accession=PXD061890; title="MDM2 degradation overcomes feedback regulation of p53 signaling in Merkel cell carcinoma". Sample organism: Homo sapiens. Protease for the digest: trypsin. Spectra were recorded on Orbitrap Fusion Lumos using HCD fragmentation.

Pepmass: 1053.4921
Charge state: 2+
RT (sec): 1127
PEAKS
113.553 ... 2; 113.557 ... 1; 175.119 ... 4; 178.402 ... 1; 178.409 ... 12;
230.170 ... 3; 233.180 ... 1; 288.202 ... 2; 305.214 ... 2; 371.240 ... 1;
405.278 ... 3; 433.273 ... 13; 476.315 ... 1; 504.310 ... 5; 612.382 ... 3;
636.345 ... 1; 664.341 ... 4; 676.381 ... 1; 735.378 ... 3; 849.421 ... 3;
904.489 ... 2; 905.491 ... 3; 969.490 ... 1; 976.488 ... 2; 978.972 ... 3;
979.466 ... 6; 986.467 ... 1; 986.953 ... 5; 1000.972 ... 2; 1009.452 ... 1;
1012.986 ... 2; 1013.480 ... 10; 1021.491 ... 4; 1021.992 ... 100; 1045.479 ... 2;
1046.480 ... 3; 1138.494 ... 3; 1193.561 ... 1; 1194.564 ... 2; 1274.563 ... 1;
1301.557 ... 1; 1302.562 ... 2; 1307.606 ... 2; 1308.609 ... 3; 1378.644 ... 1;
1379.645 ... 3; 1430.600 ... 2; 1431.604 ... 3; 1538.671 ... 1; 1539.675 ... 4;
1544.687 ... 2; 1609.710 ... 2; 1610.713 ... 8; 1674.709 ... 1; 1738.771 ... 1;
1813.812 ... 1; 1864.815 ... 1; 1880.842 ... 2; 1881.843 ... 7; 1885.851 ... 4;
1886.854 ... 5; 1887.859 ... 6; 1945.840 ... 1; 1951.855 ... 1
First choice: [TMTpro]-QAC[Carbamidomethyl]ANC[Carbamidomethyl]EYELQM[Oxidation]LR
Posterior probability: 99%
Modified residues: a TMTpro tag on the N-terminus, carbamidomethylation on C3, carbamidomethylation on C6 and oxidation on M12
Mass error: +1.5 ppm
Intensity explained: 26%
Bonds covered: 11 of 13
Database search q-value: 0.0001
Protein match: DNA methyltransferase 1-associated protein 1 (DMAP1, Q9NPF5)
Protein positions: 379-392
Species: Homo sapiens
Order taken from the database: L10-M12
Peak assignments: 175.119: y1, 288.202: y2, 305.214: tag ion, 371.240: y3-CH4SO, 405.278: a1, 433.273: b1, 476.315: a2, 504.310: b2, 612.382: y5-CH4SO, 636.345: a3, 664.341: b3, 676.381: y5, 735.378: b4, 849.421: b5, 904.489: y7-CH4SO, 905.491: y7-CH4SO 13C, 1009.452: b6, 1021.491: precursor-CH4SO²⁺, 1138.494: b7, 1193.561: y9-CH4SO, 1301.557: b8, 1307.606: y10-CH4SO, 1378.644: y11-CH4SO, 1430.600: b9, 1431.604: b9 13C, 1538.671: y12-CH4SO, 1609.710: y13-CH4SO